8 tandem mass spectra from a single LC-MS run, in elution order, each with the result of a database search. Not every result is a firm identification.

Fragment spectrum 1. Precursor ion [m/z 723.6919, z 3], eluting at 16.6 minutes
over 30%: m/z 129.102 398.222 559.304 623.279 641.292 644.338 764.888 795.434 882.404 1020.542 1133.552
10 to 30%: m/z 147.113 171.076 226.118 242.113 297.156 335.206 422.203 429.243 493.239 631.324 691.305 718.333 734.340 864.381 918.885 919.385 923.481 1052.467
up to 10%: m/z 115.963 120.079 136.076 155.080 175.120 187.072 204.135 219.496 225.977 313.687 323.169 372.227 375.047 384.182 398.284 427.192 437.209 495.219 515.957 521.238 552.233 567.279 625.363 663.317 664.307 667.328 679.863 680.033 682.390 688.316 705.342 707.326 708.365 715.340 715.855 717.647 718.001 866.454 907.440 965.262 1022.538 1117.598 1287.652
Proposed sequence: GETGPAGAP(ox)GAP(ox)GPPGAP(ox)GPVGPAGK (confidence 0.75)
Peak assignments: 795.434 (y9); 559.304 (y13^2); 644.338 (y15^2); 1020.542 (y12); 129.102 (y1-18); 398.222 (y9^2); 641.292 (b8); 764.888 (y18^2); 882.404 (b11); 623.279 (b8-18); 1052.467 (b13); 429.243 (y5); 171.076 (int(P(ox)G)); 493.239 (int(P(ox)GPPGA)); 923.481 (y11); 718.333 (precursor-17^3+i); 864.381 (b11-18); 226.118 (int(GPA)); 147.113 (y1); 242.113 (int(GAP(ox))); 297.156 (int(PAGA)); 422.203 (int(P(ox)GPPG)); 682.390 (y8); 625.363 (y7); 372.227 (y4); 323.169 (int(PPGA)); 718.001 (precursor-17^3); 1117.598 (y13); 495.219 (b6-18); 204.135 (y2); 679.863 (y16^2); 1287.652 (y15); 187.072 (b2); 708.365 (y17^2); 155.080 (int(GP)); 552.233 (b7-18)

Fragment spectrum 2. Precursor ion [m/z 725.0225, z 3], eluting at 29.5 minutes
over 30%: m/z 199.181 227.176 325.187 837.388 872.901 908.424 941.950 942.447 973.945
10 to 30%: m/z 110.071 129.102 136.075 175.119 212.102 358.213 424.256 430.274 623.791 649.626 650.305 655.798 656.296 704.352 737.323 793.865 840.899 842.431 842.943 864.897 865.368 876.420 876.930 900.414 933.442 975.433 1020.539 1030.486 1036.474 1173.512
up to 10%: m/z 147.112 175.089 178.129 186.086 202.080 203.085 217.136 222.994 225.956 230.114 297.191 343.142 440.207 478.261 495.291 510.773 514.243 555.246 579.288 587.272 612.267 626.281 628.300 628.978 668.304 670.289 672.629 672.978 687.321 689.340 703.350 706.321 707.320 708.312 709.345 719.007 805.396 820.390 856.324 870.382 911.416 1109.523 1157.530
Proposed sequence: LLMAASIYHHEM(ox)NTDAALR (confidence 0.99)
Peak assignments: 973.945 (y17^2); 199.181 (a2); 908.424 (y16^2); 227.176 (b2); 942.447 (y17-64^2+i); 872.901 (y15^2); 837.388 (y14^2); 941.950 (y17-64^2); 212.102 (int(AAS-18)); 737.323 (y12^2); 876.420 (y16-64^2); 430.274 (y4); 656.296 (y11^2+i); 175.119 (y1); 1173.512 (y10); 358.213 (b3); 136.075 (imm. Y); 110.071 (imm. H); 1030.486 (y18^2); 655.798 (y11^2); 793.865 (y13^2); 1036.474 (y9); 719.007 (precursor-18^3); 587.272 (y10^2); 203.085 (int(MA)); 175.089 (int(MA-28)); 230.114 (int(AAS))

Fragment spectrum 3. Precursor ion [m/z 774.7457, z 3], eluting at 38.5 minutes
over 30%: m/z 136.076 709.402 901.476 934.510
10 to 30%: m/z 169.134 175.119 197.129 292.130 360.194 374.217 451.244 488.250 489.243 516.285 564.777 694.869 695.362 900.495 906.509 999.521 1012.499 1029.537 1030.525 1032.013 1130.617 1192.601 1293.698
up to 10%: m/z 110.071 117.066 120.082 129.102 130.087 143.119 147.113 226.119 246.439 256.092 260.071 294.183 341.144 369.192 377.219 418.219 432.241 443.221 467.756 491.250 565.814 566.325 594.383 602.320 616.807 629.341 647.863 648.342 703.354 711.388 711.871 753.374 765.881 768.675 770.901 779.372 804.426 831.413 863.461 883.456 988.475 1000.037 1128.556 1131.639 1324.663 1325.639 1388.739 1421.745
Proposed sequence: GRPALVDPGAPVYQPTTLN(deam)AQR (confidence 0.98)
Peak assignments: 901.476 (y8); 934.510 (b10); 709.402 (b7); 136.076 (imm. Y); 1130.617 (b12); 1192.601 (y10); 197.129 (int(PV)); 169.134 (int(PV-28)); 451.244 (y8^2); 516.285 (b11^2); 1029.537 (y9); 374.217 (y3); 488.250 (int(PVYQ)); 489.243 (y4); 292.130 (int(YQ)); 1012.499 (y9-17); 694.869 (y12^2); 1293.698 (b13); 175.119 (y1); 360.194 (int(PVY)); 711.388 (b14^2); 1388.739 (y12); 863.461 (b9); 1421.745 (b14); 804.426 (y7); 467.756 (b10^2); 883.456 (y8-18); 565.814 (b12^2); 432.241 (b9^2); 226.119 (int(QP)); 602.320 (y5); 594.383 (b6); 341.144 (int(DPGA))

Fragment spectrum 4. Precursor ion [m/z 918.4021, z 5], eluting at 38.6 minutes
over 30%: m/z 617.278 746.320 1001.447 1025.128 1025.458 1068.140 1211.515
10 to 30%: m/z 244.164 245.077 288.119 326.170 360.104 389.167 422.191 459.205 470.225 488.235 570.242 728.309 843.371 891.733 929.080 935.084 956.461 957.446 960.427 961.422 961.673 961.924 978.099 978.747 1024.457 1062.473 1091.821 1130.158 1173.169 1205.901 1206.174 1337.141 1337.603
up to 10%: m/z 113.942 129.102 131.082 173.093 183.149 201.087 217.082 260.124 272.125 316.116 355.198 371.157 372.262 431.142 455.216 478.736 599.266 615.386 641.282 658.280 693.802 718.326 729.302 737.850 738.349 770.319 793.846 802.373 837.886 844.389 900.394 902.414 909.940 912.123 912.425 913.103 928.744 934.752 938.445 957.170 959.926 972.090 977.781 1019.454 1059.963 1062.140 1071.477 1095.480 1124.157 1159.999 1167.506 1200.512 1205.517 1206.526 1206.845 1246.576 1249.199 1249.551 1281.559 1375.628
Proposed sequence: (cam)-TETVEEPIDEDAEAAEEPEKEAAEDEAEVEEEEEDKDKPK (confidence 0.70)
Peak assignments: 1025.458 (y27^3+i); 746.320 (b6); 1211.515 (y32^3); 1025.128 (y27^3); 1068.140 (y28^3); 1001.447 (y26^3); 617.278 (b5); 1091.821 (y29^3); 326.170 (int(PID)); 470.225 (b4-18); 570.242 (int(PIDED)); 1130.158 (y30^3); 245.077 (int(DE)); 360.104 (int(DED)); 843.371 (b7); 891.733 (y23^3); 288.119 (b2); 488.235 (b4); 956.461 (b8); 1173.169 (y31^3); 244.164 (y2); 389.167 (b3); 459.205 (y11^3); 960.427 (y16^2+i); 728.309 (b6-18); 1024.457 (y17^2); 977.781 (y25^3); 1059.963 (y18^2); 959.926 (y16^2); 201.087 (int(AE)); 260.124 (a2); 1200.512 (b10); 1071.477 (b9); 455.216 (int(VEEP)); 371.157 (b3-18); 1281.559 (y34^3); 316.116 (int(EDA)); 718.326 (a6); 372.262 (y3); 615.386 (y5); 1375.628 (y11); 837.886 (y14^2); 641.282 (int(PIDEDA)); 431.142 (int(DEDA)); 938.445 (b8-18); 217.082 (int(DE-28)); 793.846 (y13-17^2); 1095.480 (y19^2); 802.373 (y13^2); 599.266 (b5-18); 129.102 (y1-18); 738.349 (y12^2+i); 737.850 (y12^2); 131.082 (a1); 1159.999 (y20^2); 355.198 (int(PEK)); 1249.199 (y33^3); 902.414 (y15^2); 173.093 (int(AE-28)); 272.125 (int(AEA)); 934.752 (y24^3); 1246.576 (y10)

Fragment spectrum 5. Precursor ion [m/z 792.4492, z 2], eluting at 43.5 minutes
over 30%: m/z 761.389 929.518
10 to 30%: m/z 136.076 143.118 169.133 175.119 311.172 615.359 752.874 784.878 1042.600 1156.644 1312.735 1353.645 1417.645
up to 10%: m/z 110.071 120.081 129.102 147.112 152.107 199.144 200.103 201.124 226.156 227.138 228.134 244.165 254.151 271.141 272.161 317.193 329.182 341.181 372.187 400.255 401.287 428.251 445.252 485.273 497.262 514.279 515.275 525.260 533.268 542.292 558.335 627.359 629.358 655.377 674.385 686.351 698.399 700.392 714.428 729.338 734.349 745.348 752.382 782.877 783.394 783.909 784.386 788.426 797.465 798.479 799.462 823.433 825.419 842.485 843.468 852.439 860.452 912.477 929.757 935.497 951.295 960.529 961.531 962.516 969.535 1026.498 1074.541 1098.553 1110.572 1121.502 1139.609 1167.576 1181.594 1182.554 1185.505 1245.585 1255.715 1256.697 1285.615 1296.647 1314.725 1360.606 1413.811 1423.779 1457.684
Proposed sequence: (cam)-LTGVNISQVGIQAAR (confidence 0.70)
Peak assignments: 929.518 (y9); 1156.644 (y11); 143.118 (a1); 1312.735 (y13); 615.359 (y6); 311.172 (b3-18); 175.119 (y1); 1042.600 (y10); 542.292 (b5); 272.161 (b2); 655.377 (b6); 329.182 (b3); 714.428 (y7); 842.485 (y8); 428.251 (b4); 244.165 (a2); 400.255 (a4); 254.151 (b2-18); 1255.715 (y12); 317.193 (y3); 445.252 (y4); 1139.609 (y11-17); 271.141 (int(GVN)); 372.187 (int(TGVN)); 969.535 (b9); 558.335 (y5)

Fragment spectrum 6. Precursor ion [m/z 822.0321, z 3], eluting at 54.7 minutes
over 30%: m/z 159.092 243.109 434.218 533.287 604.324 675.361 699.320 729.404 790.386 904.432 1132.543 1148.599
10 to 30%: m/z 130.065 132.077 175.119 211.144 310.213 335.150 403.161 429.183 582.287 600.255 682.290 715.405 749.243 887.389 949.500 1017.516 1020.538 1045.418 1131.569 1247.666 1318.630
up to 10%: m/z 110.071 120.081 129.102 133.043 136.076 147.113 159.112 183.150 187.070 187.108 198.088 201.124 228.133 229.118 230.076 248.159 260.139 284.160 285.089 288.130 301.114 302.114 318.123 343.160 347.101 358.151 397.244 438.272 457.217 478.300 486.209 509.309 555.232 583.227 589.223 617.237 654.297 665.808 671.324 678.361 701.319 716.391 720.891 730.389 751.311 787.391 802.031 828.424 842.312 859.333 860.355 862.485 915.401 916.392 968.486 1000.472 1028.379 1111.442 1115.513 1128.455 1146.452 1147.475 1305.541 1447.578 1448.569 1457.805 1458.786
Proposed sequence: (cam)-GQWGNVC(cam)GETWDLNDAAVVC(cam)R (confidence 0.65)
Peak assignments: 904.432 (y8); 159.092 (imm. W); 675.361 (y6); 604.324 (y5); 434.218 (y3); 1132.543 (y10); 790.386 (y7); 699.320 (b6); 243.109 (b2); 533.287 (y4); 1017.516 (y9); 335.150 (y2); 175.119 (y1); 403.161 (int(TWD)); 600.255 (b5); 1045.418 (b9); 1318.630 (y11); 682.290 (b6-17); 583.227 (b5-17); 1128.455 (b10-18); 1115.513 (y10-17); 1448.569 (b12+i); 302.114 (int(WD)); 201.124 (int(DL-28)); 1447.578 (b12); 486.209 (b4); 228.133 (int(LN)); 347.101 (int(C(cam)GE)); 343.160 (int(DLN)); 358.151 (int(WGN)); 230.076 (int(ND)); 457.217 (int(WGNV)); 301.114 (int(NDA)); 318.123 (y2-17); 229.118 (int(DL)); 187.070 (int(GE)); 133.043 (imm. C(cam)); 671.324 (a6)

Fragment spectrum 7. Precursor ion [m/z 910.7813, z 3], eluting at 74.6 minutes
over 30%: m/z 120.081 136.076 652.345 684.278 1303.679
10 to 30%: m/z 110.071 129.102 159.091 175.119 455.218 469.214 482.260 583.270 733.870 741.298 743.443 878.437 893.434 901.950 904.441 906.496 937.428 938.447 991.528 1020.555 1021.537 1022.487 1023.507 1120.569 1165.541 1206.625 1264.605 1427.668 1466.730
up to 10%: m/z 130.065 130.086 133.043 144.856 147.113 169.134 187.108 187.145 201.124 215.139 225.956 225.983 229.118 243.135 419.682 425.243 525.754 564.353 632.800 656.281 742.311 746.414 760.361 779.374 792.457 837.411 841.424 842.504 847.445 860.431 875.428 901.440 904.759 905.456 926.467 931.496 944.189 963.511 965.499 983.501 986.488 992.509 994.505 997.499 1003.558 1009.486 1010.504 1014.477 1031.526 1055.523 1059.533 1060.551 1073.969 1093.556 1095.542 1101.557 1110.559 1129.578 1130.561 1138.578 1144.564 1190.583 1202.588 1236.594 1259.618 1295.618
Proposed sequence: NHM(ox)N(deam)GIGPVLDVYPWNNEVYLIR (confidence 0.75); else N(deam)HM(ox)NGIGPVLDVYPWNNEVYLIR (confidence 0.20)
These differ only in where the modification sits.
Peak assignments under the best match: 1303.679 (y10); 652.345 (y10^2); 136.076 (imm. Y); 684.278 (b6); 110.071 (imm. H); 175.119 (y1); 733.870 (y11^2); 583.270 (b11^2); 741.298 (b7); 1020.555 (y8); 1264.605 (b12); 1165.541 (b11); 159.091 (imm. W); 1466.730 (y11); 1206.625 (y9); 937.428 (b9); 1427.668 (b13); 906.496 (y7); 469.214 (b9^2); 419.682 (b8^2); 229.118 (int(LD)); 425.243 (int(PVLD)); 201.124 (int(LD-28)); 564.353 (y4); 525.754 (b10^2); 792.457 (y6); 632.800 (b12^2); 656.281 (a6)

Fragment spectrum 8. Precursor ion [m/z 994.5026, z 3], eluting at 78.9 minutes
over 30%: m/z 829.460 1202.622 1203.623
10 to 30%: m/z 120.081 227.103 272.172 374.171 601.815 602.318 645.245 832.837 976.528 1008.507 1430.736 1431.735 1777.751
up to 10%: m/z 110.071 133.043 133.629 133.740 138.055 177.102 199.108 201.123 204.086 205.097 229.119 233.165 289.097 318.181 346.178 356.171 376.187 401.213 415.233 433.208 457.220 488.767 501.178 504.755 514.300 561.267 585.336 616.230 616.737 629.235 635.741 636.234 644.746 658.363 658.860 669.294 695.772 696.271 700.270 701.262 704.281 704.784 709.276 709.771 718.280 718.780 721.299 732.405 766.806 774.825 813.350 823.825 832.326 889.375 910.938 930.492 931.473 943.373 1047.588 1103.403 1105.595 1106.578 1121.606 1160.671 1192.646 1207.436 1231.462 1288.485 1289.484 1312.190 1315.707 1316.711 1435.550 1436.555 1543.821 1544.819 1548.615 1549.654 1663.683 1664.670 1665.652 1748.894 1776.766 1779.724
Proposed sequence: VTALYGETIVIPC(cam)NEGAALPEDLM(ox)FIK with an M+1 precursor (confidence 0.20); else VTALYGETIVIPC(cam)N(deam)EGAALPEDLM(ox)FIK (confidence 0.15)
A deamidated peptide is hard to tell from a heavier isotope of the unmodified one.
Peak assignments under the best match: 120.081 (imm. F); 1431.735 (y13-18); 1008.507 (y8); 910.938 (y16^2); 133.043 (imm. C(cam)); 201.123 (b2); 930.492 (b9-18); 1047.588 (b10); 1192.646 (y10); 1121.606 (y9); 504.755 (y8^2); 1160.671 (b11)

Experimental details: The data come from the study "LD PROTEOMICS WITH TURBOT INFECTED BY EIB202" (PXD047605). This sample is of Scophthalmus maximus origin. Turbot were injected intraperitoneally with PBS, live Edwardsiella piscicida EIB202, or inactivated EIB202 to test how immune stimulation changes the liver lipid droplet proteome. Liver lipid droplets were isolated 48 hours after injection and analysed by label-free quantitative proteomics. Experimental condition: material: liver lipid droplets; time: 48 hours post-injection; treatment: PBS injection (control). Protease for the digest: trypsin. Setup: Q Exactive HF, HCD.